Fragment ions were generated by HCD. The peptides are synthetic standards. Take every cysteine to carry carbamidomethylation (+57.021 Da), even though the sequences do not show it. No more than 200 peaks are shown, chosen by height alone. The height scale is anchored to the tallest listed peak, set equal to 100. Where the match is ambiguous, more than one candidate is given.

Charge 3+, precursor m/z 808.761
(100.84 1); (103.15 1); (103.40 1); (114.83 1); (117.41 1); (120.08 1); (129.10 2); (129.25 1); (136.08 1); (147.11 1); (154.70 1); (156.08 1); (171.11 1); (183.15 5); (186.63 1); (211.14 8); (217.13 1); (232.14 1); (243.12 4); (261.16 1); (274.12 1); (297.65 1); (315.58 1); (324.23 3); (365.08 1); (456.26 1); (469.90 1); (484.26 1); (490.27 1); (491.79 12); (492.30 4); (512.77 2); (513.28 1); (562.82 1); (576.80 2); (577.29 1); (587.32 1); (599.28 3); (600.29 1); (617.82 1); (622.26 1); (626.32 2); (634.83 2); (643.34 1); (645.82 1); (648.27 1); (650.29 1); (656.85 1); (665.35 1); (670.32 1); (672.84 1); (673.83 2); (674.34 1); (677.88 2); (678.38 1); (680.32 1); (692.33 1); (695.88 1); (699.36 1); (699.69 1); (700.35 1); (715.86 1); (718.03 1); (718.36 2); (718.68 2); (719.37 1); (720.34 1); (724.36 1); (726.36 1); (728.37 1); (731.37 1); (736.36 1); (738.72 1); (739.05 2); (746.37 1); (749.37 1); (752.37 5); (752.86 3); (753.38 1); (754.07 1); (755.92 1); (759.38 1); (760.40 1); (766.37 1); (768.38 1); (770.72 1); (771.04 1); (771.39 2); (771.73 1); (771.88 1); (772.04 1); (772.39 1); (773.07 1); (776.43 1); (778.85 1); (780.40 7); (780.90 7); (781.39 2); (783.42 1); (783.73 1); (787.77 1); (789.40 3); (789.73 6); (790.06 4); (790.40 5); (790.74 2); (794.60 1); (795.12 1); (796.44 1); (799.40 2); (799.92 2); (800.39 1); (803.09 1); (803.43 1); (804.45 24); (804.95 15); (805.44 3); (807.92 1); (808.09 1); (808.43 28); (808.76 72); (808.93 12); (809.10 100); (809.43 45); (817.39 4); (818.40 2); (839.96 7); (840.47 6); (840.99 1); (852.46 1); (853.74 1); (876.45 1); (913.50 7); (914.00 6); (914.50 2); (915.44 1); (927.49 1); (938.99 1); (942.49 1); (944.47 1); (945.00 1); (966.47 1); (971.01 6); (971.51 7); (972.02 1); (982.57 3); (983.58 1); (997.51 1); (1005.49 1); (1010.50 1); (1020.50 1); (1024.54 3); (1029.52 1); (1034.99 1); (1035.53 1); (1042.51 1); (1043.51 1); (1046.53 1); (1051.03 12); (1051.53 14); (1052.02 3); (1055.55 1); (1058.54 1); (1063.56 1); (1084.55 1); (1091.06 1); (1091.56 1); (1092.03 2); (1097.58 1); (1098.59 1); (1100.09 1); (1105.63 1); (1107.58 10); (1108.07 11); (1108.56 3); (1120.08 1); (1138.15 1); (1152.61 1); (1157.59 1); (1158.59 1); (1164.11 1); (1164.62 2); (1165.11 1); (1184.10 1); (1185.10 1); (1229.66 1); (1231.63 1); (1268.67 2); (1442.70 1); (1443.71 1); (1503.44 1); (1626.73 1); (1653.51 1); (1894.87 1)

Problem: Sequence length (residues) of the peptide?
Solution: Its length is 23 residues.

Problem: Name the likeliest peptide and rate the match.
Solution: PLLCDFAPGVSLGDPALALREGR, firm

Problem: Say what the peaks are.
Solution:
imm(F) 120.08
internal LG 171.11
a2 183.15
b2 211.14
y2 232.14
internal LC 274.12
b3 324.23
a4 456.26
b4 484.26
y9 2+ 491.79
y9 2+ 13C 492.30
b5 599.28
y13 2+ 677.88
y13 2+ 13C 678.38
y21 3+ 738.72
y21 3+ 13C 739.05
y15 2+ 755.92
precursor-NH3 3+ 803.09
precursor-NH3 3+ 13C 803.43
y16 2+ 804.45
y16 2+ 13C 804.95
y16 2+ 13C2 805.44
precursor 3+ 808.76
precursor 3+ 13C 809.10
precursor 3+ 13C2 809.43
b7 817.39
b7 13C 818.40
y17 2+ 839.96
y17 2+ 13C 840.47
y18 2+ 913.50
y18 2+ 13C 914.00
y18 2+ 13C2 914.50
y19 2+ 971.01
y19 2+ 13C 971.51
y19 2+ 13C2 972.02
y9 982.57
y9 13C 983.58
y20-NH3 2+ 1042.51
y20 2+ 1051.03
y20 2+ 13C 1051.53
y21 2+ 1107.58
y21 2+ 13C 1108.07
y22 2+ 1164.11
y22 2+ 13C 1164.62
b14 1442.70
b14 13C 1443.71